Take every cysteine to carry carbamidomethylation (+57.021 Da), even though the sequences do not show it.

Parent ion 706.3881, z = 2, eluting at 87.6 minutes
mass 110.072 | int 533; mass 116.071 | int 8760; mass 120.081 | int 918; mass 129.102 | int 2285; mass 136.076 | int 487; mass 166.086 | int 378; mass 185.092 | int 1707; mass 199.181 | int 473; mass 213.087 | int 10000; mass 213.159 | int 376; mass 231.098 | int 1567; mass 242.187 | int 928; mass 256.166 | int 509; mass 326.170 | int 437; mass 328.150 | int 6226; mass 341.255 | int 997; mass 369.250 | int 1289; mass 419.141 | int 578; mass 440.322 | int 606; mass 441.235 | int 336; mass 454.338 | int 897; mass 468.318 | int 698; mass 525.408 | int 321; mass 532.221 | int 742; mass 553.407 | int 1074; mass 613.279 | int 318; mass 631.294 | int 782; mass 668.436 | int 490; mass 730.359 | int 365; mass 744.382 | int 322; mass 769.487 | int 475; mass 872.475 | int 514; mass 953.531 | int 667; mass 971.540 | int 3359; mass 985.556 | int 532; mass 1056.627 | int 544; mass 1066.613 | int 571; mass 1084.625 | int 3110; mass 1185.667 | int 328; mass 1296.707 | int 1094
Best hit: IKVIVDTSDLPDP (99%)
Mods: none; Error: +0.7 ppm; Intensity explained: 76%; Bonds covered: 10 of 12; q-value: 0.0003; Source protein: TNF receptor-associated factor 3 (TRAF3, Q13114); Protein's organism: Homo sapiens
Marked peaks: [(116.071, "y1"), (213.087, "y2-H2O"), (213.159, "internal VI"), (231.098, "y2"), (242.187, "b2"), (326.170, "internal DLP"), (328.150, "y3"), (341.255, "b3"), (419.141, "internal DTSD"), (440.322, "internal KVIV"), (441.235, "y4"), (454.338, "b4"), (553.407, "b5"), (668.436, "b6"), (769.487, "b7"), (953.531, "b9-H2O"), (971.540, "b9"), (1056.627, "a10"), (1066.613, "b10-H2O"), (1084.625, "b10"), (1296.707, "b12")]

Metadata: In terms of species, the sample is from Homo sapiens. Conditions of this sample: material: prefrontal cortex, sarkosyl-insoluble filament extract; clinical group: FTLD-TDP type C; extract: sarkosyl-insoluble, chymotrypsin digest; fraction: 3. Digestion: chymotrypsin. The measurements used Q Exactive Plus as the mass spectrometer and HCD for fragmentation.